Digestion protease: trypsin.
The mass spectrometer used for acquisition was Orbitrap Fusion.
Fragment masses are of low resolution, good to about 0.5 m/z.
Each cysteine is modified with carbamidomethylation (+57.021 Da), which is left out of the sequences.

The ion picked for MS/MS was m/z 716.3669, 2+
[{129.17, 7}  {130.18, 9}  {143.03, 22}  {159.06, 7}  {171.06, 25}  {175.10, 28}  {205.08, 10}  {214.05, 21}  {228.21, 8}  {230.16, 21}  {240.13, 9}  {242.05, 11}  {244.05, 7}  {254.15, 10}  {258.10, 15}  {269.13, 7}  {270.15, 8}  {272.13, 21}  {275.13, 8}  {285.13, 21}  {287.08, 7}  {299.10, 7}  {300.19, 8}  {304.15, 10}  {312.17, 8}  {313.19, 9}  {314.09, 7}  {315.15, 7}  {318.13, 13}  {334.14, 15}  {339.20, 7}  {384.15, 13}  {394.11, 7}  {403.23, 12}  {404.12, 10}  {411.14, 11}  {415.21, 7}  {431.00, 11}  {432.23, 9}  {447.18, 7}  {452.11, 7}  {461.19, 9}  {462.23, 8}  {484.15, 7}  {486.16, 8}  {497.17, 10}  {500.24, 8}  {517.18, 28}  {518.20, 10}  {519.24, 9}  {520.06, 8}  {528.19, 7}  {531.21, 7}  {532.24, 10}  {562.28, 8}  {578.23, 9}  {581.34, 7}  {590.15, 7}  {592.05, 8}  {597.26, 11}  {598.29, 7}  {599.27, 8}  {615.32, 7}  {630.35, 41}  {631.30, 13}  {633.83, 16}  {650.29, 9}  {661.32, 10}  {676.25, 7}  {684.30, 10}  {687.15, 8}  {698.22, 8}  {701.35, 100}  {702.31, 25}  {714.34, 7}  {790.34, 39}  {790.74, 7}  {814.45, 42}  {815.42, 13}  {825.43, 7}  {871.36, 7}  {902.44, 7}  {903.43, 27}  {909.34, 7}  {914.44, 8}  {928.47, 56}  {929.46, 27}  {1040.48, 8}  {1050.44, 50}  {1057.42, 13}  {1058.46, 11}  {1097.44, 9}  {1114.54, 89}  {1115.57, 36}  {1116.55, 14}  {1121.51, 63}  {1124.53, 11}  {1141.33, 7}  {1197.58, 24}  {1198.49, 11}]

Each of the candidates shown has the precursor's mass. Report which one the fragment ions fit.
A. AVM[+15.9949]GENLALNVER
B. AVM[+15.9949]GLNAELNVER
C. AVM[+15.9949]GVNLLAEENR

Final answer: A, AVM[+15.9949]GENLALNVER. b and y ions matched: 12 for A, 10 for B and 8 for C.

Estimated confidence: very high, 99%
Assigned peaks:
m/z 175.10: y1
m/z 304.15: y2
m/z 403.23: y3
m/z 517.18: y4
m/z 630.35: y5
m/z 701.35: y6
m/z 814.45: y7
m/z 928.47: y8
m/z 1057.42: y9
m/z 1114.54: y10
m/z 171.06: b2
m/z 318.13: b3
m/z 287.08: y2-NH3
m/z 500.24: y4-NH3
m/z 684.30: y6-NH3
m/z 1040.48: y9-NH3
m/z 300.19: b3-H2O
m/z 486.16: b5-H2O
m/z 714.34: b7-NH3
m/z 143.03: a2
m/z 518.20: y4 isotope
m/z 702.31: y6 isotope
m/z 815.42: y7 isotope
m/z 929.46: y8 isotope
m/z 1058.46: y9 isotope
m/z 1115.57: y10 isotope